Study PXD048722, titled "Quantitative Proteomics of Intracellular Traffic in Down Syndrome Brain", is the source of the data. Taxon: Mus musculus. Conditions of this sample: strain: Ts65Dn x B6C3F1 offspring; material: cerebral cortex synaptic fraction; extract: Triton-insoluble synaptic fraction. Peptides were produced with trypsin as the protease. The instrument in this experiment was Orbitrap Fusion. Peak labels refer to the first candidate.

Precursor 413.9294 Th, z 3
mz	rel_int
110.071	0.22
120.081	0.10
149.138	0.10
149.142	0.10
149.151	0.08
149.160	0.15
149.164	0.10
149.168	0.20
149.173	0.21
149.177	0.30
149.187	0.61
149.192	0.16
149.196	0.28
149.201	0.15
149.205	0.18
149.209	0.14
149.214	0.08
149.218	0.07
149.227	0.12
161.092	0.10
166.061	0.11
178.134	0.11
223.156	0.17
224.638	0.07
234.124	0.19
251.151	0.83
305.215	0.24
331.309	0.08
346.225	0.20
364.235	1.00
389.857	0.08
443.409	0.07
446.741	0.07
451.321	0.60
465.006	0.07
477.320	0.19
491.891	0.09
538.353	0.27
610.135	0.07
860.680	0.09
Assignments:
  451.321 y1
  538.353 y2
  251.151 b2
  364.235 b3
  477.320 b4
  346.225 b3-H2O
  223.156 a2
  110.071 imm(H)
  305.215 tag ion
Best match: LHLLPGASK[+304.2071]
Match probability: 0.99
Molecular formula: C51[13C]7H99N13[15N]2O14
Error: -0.6 ppm
Explained intensity: 46%
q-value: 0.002
Measured neutral mass: 1238.766 Da